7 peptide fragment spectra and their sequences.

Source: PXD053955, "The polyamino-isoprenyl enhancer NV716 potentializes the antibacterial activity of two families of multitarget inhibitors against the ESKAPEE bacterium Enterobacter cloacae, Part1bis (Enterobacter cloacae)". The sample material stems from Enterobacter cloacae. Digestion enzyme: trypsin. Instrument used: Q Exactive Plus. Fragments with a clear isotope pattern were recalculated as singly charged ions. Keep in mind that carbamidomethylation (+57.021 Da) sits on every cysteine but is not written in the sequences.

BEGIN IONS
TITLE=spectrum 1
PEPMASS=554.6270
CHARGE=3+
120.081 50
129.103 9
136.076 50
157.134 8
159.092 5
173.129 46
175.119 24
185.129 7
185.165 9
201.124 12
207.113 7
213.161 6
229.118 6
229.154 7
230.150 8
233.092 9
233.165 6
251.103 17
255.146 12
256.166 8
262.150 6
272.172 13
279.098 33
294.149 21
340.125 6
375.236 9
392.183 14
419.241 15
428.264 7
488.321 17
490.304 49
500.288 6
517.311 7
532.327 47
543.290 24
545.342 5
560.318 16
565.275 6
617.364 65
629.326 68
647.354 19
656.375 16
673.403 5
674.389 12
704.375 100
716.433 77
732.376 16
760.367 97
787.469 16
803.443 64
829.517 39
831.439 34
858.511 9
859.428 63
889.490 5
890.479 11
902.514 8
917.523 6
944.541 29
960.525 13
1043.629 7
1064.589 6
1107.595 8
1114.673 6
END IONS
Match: RETLEMVVGDLFPR
P(correct): 0.99
PTMs: none
Precursor mass error: -0.9 ppm
Bond coverage: 10 of 13
Stretches of unproven order: R1-L4
Labelled peaks: 120.081 (imm. F); 175.119 (y1); 201.124 (internal DL-CO); 229.118 (internal DL); 255.146 (y2-NH3); 256.166 (internal VVG); 272.172 (y2); 419.241 (y3); 500.288 (b4); 532.327 (y4); 629.326 (b5); 647.354 (y5); 704.375 (y6); 732.376 (a6); 760.367 (b6); 803.443 (y7); 831.439 (precursor^2); 859.428 (b7); 902.514 (y8)

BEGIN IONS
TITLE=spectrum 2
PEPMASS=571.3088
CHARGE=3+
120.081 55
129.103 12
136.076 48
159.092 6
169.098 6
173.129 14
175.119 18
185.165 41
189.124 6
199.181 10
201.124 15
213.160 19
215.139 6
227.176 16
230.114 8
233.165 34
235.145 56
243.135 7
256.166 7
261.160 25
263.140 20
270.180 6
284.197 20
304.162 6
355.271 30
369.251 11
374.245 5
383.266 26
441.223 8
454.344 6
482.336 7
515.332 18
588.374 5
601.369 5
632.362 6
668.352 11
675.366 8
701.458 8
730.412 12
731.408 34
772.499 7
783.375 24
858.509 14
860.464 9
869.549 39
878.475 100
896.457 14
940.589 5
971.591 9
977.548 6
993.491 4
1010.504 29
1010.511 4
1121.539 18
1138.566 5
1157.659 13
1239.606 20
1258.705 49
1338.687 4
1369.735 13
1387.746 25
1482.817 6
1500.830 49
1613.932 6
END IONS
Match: FLLVTQNIDNLHER
P(correct): 0.99
PTMs: none
Precursor mass error: -0.4 ppm
Bond coverage: 11 of 13
Stretches of unproven order: F1-L2, N10-L11
Labelled peaks: 120.081 (imm. F); 175.119 (y1); 233.165 (a2); 261.160 (b2); 304.162 (y2); 374.245 (b3); 441.223 (y3); 668.352 (y5); 783.375 (y6); 896.457 (y7); 993.491 (y8-NH3); 1010.504 (y8); 1121.539 (y9-NH3); 1138.566 (y9); 1239.606 (y10); 1338.687 (y11)

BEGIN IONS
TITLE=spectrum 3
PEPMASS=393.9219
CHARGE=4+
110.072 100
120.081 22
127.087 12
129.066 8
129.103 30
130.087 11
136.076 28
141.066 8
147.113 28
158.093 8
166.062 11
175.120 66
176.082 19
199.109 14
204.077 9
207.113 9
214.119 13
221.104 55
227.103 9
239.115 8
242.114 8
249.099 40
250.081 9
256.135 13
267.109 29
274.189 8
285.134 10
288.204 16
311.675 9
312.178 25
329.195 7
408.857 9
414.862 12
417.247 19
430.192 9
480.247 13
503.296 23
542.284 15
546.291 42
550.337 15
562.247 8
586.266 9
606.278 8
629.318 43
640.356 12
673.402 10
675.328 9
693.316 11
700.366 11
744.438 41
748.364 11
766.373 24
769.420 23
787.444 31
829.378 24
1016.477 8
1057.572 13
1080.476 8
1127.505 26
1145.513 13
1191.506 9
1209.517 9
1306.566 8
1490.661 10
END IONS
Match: EHPESYHSFM[+15.9949]HR
P(correct): 0.99
PTMs: oxidation on M10
Precursor mass error: +0.6 ppm
Bond coverage: 7 of 11
Stretches of unproven order: E1-H2, S5-H7, F9-M10
Labelled peaks: 110.072 (imm. H); 120.081 (imm. F); 136.076 (imm. Y); 158.093 (y1-NH3); 175.120 (y1); 239.115 (a2); 249.099 (b2-H2O); 267.109 (b2); 312.178 (y2); 542.284 (y4-CH4SO); 606.278 (y4); 629.318 (y5-CH4SO); 693.316 (y5); 766.373 (y6-CH4SO); 1016.477 (y8-CH4SO); 1080.476 (y8); 1145.513 (y9-CH4SO); 1191.506 (y9-H2O); 1209.517 (y9); 1306.566 (y10)

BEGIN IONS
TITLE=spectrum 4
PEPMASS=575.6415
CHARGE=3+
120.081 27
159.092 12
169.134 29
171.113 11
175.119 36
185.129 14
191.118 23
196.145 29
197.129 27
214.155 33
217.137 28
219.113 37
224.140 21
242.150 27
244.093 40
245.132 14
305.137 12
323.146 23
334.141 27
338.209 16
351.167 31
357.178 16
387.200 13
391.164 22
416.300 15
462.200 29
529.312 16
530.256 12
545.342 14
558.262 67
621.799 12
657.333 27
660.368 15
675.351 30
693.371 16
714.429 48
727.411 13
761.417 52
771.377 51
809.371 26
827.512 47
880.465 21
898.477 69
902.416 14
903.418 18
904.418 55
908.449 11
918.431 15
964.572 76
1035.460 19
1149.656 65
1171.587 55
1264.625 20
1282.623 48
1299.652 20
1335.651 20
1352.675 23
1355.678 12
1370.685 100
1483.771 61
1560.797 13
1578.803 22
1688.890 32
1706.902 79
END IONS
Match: QLIAQSWHTDEIRK
P(correct): 0.99
PTMs: none
Precursor mass error: +1.2 ppm
Bond coverage: 10 of 13
Stretches of unproven order: Q1-L2, S6-W7, I12-R13
Labelled peaks: 159.092 (imm. W); 214.155 (a2); 224.140 (b2-H2O); 242.150 (b2); 338.209 (b3-NH3); 416.300 (y3); 545.342 (y4); 660.368 (y5); 761.417 (y6); 880.465 (y7-H2O); 898.477 (y7); 1171.587 (y9); 1282.623 (y10-NH3); 1299.652 (y10); 1352.675 (y11-H2O); 1370.685 (y11); 1483.771 (y12); 1560.797 (b13-H2O); 1578.803 (b13)

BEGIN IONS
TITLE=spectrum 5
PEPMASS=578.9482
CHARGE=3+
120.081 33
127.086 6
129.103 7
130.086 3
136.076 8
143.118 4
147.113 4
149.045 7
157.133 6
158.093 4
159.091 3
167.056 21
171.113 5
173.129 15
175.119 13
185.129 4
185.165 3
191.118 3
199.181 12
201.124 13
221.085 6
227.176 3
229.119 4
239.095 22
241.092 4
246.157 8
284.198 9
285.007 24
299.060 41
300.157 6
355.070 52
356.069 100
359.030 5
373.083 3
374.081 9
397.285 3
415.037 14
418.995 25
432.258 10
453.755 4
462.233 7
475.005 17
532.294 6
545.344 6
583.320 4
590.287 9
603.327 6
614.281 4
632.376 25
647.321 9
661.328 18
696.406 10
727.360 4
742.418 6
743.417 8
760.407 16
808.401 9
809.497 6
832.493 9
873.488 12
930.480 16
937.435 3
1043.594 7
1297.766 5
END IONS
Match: QQDELLAEFAQSEAR
P(correct): 0.90
PTMs: none
Precursor mass error: +0.4 ppm
Bond coverage: 9 of 14
Stretches of unproven order: Q1-L5, S12-E13
Labelled peaks: 120.081 (imm. F); 158.093 (y1-NH3); 175.119 (y1); 246.157 (y2); 462.233 (y4); 590.287 (y5); 614.281 (b5); 661.328 (y6); 727.360 (b6); 808.401 (y7); 937.435 (y8)

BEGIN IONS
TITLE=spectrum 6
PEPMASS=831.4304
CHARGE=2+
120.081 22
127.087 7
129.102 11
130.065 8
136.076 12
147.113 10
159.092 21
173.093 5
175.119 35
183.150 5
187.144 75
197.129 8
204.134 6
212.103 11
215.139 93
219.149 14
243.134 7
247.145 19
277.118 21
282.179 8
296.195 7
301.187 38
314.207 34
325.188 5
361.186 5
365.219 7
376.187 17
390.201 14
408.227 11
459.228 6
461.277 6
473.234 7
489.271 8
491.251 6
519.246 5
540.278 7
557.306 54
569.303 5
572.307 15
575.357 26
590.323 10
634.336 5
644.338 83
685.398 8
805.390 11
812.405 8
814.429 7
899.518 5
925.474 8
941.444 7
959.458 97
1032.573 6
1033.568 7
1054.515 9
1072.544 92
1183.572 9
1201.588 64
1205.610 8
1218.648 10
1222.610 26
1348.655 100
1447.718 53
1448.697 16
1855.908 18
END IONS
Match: TIVFELEWSPVADR
P(correct): 0.99
PTMs: none
Precursor mass error: +0.1 ppm
Bond coverage: 9 of 13
Stretches of unproven order: T1-I2, E7-W8, P10-V11, A12-D13
Labelled peaks: 120.081 (imm. F); 159.092 (imm. W); 175.119 (y1); 187.144 (a2); 197.129 (b2-H2O); 215.139 (b2); 219.149 (internal VF-CO); 243.134 (internal EL); 247.145 (internal VF); 277.118 (internal FE); 296.195 (b3-H2O); 314.207 (b3); 361.186 (y3); 376.187 (internal VFE); 390.201 (internal FEL); 461.277 (b4); 489.271 (internal IVFE); 519.246 (internal FELE); 540.278 (y5-NH3); 557.306 (y5); 572.307 (b5-H2O); 590.323 (b5); 644.338 (y6); 685.398 (b6-H2O); 812.405 (y7-H2O); 814.429 (b7-H2O); 941.444 (y8-H2O); 959.458 (y8); 1072.544 (y9); 1183.572 (y10-H2O); 1201.588 (y10); 1348.655 (y11); 1447.718 (y12)

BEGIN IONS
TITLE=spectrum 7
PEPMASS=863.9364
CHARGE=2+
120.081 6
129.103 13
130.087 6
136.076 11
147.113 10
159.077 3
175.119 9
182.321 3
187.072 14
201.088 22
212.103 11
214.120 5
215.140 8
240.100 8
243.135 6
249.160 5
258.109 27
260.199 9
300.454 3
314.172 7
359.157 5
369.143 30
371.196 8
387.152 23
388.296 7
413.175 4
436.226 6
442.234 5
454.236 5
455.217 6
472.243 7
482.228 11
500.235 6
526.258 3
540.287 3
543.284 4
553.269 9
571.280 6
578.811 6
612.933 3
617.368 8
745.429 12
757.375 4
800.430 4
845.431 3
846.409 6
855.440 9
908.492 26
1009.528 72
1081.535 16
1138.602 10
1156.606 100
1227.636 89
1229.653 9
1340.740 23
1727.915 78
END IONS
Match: EGAELAFTYQNDKLK
P(correct): 0.99
PTMs: none
Precursor mass error: +0.5 ppm
Bond coverage: 12 of 14
Stretches of unproven order: E1-G2, N11-D12
Labelled peaks: 120.081 (imm. F); 129.103 (y1-H2O); 130.087 (y1-NH3); 136.076 (imm. Y); 147.113 (y1); 159.077 (a2); 187.072 (b2); 201.088 (internal AE); 215.140 (internal EL-CO); 240.100 (b3-H2O); 243.135 (internal EL); 258.109 (b3); 260.199 (y2); 314.172 (internal AEL); 359.157 (a4); 369.143 (b4-H2O); 371.196 (internal GAEL); 387.152 (b4); 388.296 (y3); 472.243 (a5); 482.228 (b5-H2O); 500.235 (b5); 543.284 (a6); 553.269 (b6-H2O); 571.280 (b6); 578.811 (y9^2); 617.368 (y5); 745.429 (y6); 855.440 (precursor-NH3^2); 908.492 (y7); 1009.528 (y8); 1138.602 (y9-H2O); 1156.606 (y9); 1227.636 (y10); 1340.740 (y11)